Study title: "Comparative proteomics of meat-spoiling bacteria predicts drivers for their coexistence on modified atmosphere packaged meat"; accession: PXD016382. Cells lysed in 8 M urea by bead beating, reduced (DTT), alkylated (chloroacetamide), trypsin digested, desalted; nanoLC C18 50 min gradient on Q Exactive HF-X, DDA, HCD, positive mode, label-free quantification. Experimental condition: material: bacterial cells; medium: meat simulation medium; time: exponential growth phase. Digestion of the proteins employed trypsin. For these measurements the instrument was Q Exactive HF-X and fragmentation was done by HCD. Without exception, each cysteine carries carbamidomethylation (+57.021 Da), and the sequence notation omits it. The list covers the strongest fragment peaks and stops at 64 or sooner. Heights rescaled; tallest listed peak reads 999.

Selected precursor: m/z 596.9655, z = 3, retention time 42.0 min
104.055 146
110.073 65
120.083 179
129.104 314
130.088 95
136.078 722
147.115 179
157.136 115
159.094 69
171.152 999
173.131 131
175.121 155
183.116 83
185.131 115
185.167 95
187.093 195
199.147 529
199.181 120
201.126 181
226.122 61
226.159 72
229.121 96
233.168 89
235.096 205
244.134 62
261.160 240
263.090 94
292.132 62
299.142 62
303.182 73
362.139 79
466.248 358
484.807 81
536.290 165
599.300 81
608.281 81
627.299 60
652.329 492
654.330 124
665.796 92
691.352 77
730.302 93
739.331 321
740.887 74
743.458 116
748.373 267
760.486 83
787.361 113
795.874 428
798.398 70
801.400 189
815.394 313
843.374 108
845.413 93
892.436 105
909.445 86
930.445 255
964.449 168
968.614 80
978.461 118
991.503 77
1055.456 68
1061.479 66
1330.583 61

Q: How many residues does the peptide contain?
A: Residue count: 15.

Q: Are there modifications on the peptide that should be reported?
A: No, none to report.

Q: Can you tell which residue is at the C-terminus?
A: K, that is, lysine.

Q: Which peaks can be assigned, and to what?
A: Imm-H at 110.073 | Imm-F at 120.083 | y1-H2O+ at 129.104 | y1-NH3+ at 130.088 | y1+ at 147.115 | a2+ at 171.152 | b2+ at 199.147 | y2-NH3+ at 244.134 | y2+ at 261.160 | y4+ at 536.290 | y10++ at 608.281 | b11++ at 627.299 | y11++ at 665.796 | y12++ at 739.331 | y6+ at 748.373 | y13-NH3++ at 787.361 | y13++ at 795.874 | y14++ at 845.413 | y8+ at 964.449 | y11+ at 1330.583

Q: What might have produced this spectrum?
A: VVIFDNHSEPDFQNK
How sure: 99%